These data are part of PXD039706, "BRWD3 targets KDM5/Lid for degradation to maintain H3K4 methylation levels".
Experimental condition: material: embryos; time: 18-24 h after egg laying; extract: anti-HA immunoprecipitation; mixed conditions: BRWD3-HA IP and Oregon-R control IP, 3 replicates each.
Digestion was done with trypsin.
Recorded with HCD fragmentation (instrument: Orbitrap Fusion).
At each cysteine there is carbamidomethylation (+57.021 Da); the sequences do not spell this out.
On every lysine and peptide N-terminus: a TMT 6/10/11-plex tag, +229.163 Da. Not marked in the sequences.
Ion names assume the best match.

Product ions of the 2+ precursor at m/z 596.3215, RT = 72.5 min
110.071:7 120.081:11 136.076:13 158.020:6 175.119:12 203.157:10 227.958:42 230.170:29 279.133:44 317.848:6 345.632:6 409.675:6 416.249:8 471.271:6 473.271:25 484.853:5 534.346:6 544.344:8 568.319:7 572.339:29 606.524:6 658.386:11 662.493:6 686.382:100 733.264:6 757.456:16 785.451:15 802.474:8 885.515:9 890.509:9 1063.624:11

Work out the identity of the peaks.
279.13 = y2 +PY, 416.25 = b1 +W, 473.27 = b2 +G, 572.34 = b3 +V, 686.38 = b4 +N, 785.45 = b5 +V, 544.34 = a3, 658.39 = a4, 757.46 = a5, 136.08 = imm. Y, 230.17 = cleaved tag

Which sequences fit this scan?
WGVNVQPY [99%]

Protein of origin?
Serine hydroxymethyltransferase (Shmt, Q9W457), residues 166 to 173.

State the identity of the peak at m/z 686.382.
m/z 686.382 is due to b4, that is, the first 4 residues (WGVN), charge 1+.

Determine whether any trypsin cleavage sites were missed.
Missed sites: 0.

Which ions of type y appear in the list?
y2.